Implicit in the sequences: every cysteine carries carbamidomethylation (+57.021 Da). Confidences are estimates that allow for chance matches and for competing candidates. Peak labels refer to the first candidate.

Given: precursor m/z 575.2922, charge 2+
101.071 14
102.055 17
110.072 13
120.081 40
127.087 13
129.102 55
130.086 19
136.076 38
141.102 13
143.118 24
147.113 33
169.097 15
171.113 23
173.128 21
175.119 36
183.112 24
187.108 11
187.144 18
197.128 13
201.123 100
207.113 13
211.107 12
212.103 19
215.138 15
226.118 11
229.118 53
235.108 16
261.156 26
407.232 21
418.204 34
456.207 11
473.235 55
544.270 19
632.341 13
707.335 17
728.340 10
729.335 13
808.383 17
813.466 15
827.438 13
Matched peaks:
y1 147.113
y2 261.156
y4 473.235
y5 544.270
y6 707.335
y7 808.383
b2 229.118
y1-H2O 129.102
y1-NH3 130.086
y4-NH3 456.207
b2-H2O 211.107
a1 102.055
a2 201.123
internal-AP-CO 141.102
internal-AP 169.097
internal-LT-CO 187.144
internal-LT-H2O 197.128
internal-YA-CO 207.113
internal-LT 215.138
internal-YA 235.108
imm Y 136.076
Potential peptides:
- EVLTYAPDNK | 0.99
Modifications: none; Formula: C51H80N12O18; Calculated mass: 1148.5714 Da; Precursor error: -1.3 ppm; Bond coverage: 7 of 9; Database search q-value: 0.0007; Source protein: Uncharacterized protein (D9Q98_003423, A0A9D4TT09); Position in protein: 243-252; Precursor neutral mass: 1148.570 Da; Order not fixed by the main ion series: E1-V2, P7-D8

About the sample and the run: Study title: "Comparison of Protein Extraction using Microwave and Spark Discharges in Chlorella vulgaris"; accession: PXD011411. Biological source: Chlorella vulgaris. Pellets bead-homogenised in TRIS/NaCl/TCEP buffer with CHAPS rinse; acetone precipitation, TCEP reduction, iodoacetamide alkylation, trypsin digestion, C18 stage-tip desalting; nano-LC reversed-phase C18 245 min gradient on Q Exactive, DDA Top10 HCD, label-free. Cleavage enzyme: trypsin. The instrument in this experiment was Q Exactive; ions were fragmented by HCD.